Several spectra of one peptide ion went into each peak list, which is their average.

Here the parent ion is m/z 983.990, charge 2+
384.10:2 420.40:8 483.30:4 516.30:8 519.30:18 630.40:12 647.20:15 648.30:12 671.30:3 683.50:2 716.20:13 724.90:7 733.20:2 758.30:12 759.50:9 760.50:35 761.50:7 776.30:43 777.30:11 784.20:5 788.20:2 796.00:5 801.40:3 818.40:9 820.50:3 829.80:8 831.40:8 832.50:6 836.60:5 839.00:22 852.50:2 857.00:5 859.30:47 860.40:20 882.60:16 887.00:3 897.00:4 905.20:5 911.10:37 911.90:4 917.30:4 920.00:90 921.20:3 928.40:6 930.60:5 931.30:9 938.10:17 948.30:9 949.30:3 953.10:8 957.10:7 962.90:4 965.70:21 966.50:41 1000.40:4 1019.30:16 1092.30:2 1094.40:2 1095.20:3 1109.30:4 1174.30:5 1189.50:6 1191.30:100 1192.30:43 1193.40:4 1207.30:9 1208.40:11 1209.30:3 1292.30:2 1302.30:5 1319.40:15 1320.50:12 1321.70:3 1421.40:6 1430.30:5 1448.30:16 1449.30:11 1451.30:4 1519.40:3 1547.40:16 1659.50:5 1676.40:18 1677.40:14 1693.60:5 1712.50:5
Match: RVPYMLVC(cam)GDKEVESGK
Est. probability: 99%
Lower-ranked matches: -
Chemical formula: C84H139N23O27S2; Theoretical neutral mass: 1965.9652 Da; Matched intensity: 58%; Protein match: Threonine--tRNA ligase (thrS, P0A8M3); Protein positions: 589-605; Organism: Escherichia coli
Fragment matches: [(516.30, "b4"), (519.30, "y5"), (647.20, "b5"), (758.30, "y7-H2O"), (760.50, "b6"), (761.50, "b6 iso1"), (776.30, "y7"), (777.30, "y7 iso1"), (831.40, "a7"), (839.00, "b14++"), (859.30, "b7"), (860.40, "b7 iso1"), (882.60, "b15++"), (911.10, "b16++"), (931.30, "y9-NH3"), (948.30, "y9"), (949.30, "y9 iso1"), (1019.30, "b8"), (1174.30, "b10-NH3"), (1189.50, "y11-H2O"), (1191.30, "b10"), (1192.30, "b10 iso1"), (1207.30, "y11"), (1319.40, "b11"), (1448.30, "b12"), (1449.30, "b12 iso1"), (1547.40, "b13"), (1659.50, "b14-NH3"), (1676.40, "b14"), (1677.40, "b14 iso1"), (1693.60, "y15-H2O")]

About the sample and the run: The sample is from Escherichia coli. These are CID spectra. Fragment m/z values are accurate only to about 0.5.